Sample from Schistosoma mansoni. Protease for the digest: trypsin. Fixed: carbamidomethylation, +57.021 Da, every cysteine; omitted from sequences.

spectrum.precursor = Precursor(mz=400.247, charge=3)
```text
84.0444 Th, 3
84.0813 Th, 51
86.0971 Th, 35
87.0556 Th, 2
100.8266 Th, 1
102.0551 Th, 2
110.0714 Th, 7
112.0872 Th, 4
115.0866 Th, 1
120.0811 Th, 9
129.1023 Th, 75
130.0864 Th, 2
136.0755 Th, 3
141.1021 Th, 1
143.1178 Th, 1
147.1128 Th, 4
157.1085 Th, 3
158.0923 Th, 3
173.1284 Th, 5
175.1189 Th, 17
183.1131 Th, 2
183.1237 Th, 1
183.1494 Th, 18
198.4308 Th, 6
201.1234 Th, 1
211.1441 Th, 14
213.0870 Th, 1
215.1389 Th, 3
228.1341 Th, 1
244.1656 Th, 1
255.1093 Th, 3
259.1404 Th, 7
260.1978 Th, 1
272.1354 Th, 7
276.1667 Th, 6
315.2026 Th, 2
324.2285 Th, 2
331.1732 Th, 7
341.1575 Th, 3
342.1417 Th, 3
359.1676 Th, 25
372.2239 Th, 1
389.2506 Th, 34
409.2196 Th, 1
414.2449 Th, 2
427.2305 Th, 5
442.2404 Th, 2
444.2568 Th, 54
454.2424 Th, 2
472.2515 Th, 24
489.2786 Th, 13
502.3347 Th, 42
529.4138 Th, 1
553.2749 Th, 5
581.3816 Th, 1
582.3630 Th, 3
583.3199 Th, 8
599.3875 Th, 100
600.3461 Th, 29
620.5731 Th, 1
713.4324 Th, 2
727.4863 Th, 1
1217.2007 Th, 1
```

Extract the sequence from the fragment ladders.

Precursor m/z = 400.247, charge = 3+, neutral mass = 1197.719 Da.

y ions: C-terminus first, starting mass water plus a proton (19.018):
y1 175.1189: +156.1011 = R
y2 276.1667: +101.0478 = T
y3 389.2506: +113.0839 = L/I
y4 502.3347: +113.0841 = L/I
y5 599.3875: +97.0528 = P
y6 727.4863: +128.0988 = K
Going from the last y ion to the whole peptide (MH+): 471.24 = a gap of unknown composition

b ions in order from the N-terminus, measured from a proton (1.007):
b2 272.1354: +271.1281 = a gap that could be D + R
b3 359.1676: +87.0322 = S
b4 472.2515: +113.0839 = L/I
b5 600.3461: +128.0946 = K

Reading, N- to C-terminus: {271.1281}SLKPLLTR (unresolved stretches are given as masses). I and L are not distinguished.

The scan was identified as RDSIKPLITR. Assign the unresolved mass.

RD weighs 271.128, for the gap of 271.1281.
Whole peptide: calculated 1197.719 Da, measured 1197.719.

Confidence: 99%
Fragment ions: 84.0813 -> immonium K-NH3, 86.0971 -> immonium L/I, 112.0872 -> immonium R-NH3, 157.1085 -> y1-H2O, 158.0923 -> y1-NH3, 173.1284 -> int(SI-CO), 175.1189 -> y1, 183.1131 -> int(SI-H2O), 183.1494 -> int(PL-CO), 201.1234 -> int(SI), 211.1441 -> int(PL), 215.1389 -> int(IT), 255.1093 -> b2-NH3, 259.1404 -> y2-NH3, 272.1354 -> b2, 276.1667 -> y2, 324.2285 -> int(PLI), 331.1732 -> a3, 341.1575 -> b3-H2O, 342.1417 -> b3-NH3, 359.1676 -> b3, 372.2239 -> y3-NH3, 389.2506 -> y3, 444.2568 -> a4, 454.2424 -> b4-H2O, 472.2515 -> b4, 502.3347 -> y4, 581.3816 -> y5-H2O, 582.3630 -> y5-NH3, 583.3199 -> b5-NH3, 599.3875 -> y5, 600.3461 -> b5, 727.4863 -> y6